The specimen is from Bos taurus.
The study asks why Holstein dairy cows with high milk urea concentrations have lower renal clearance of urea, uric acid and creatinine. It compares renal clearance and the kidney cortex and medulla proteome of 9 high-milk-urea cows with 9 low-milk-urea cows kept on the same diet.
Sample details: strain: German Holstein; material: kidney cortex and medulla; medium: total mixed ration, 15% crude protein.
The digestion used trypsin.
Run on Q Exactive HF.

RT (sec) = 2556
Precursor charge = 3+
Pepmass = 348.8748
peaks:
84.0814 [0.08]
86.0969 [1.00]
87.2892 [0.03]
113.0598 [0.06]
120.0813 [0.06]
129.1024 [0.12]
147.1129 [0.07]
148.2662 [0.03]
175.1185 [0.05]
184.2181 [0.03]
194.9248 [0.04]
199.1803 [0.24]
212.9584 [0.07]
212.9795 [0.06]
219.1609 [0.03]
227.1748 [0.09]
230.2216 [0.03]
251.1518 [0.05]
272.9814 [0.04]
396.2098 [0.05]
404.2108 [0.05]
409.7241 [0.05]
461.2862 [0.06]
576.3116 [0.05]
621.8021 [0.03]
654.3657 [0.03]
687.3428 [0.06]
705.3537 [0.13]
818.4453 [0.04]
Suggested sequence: ILIEDWKK
P(correct): 0.99
Theoretical neutral mass: 1043.6015 Da
Explained intensity: 73%
Cleavages seen: 5 of 7
Taxon: Bos taurus
Precursor neutral mass: 1043.603 Da
Order not shown by the fragments: W6-K7
Peak annotations: 86.0969 Imm-L/I, 199.1803 a2+, 705.3537 y5+, 129.1024 y1-H2O+, 227.1748 b2+, 84.0814 Imm-K-NH3, 147.1129 y1+, 461.2862 y3+, 687.3428 y5-H2O+, 409.7241 y6++, 576.3116 y4+, 818.4453 y6+